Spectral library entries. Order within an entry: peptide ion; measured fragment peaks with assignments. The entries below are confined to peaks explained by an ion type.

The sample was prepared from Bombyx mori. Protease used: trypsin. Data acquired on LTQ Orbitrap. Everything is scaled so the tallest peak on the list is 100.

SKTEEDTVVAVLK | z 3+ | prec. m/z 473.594
216.133, 7 b2; 387.167, 6 b7-H2O^2+
396.172, 15 b7^2+; 430.301, 28 y4
445.707, 32 b8^2+; 486.235, 7 b9-H2O^2+
495.240, 5 b9^2+; 529.368, 100 y5
530.759, 4 b10^2+; 575.266, 4 b5
593.320, 8 y11-H2O^2+; 628.437, 16 y6
690.292, 5 b6; 729.485, 4 y7
773.328, 4 b7-H2O; 791.341, 12 b7
872.392, 5 b8-H2O; 890.409, 9 b8
Conf.: 99%

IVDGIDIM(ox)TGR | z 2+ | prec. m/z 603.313
185.164, 6 a2; 213.159, 3 b2
232.140, 3 y2; 328.185, 6 b3
333.186, 8 y3; 385.206, 5 b4
399.222, 10 int GIDI; 470.295, 10 a5
480.221, 21 y4; 497.235, 15 y9^2+
498.290, 22 b5; 546.770, 3 y10^2+
593.305, 11 y5; 708.332, 100 y6
726.401, 9 b7; 821.414, 6 y7
873.433, 5 b8; 878.437, 17 y8
975.447, 7 y9-H2O; 993.465, 82 y9
Conf.: 99%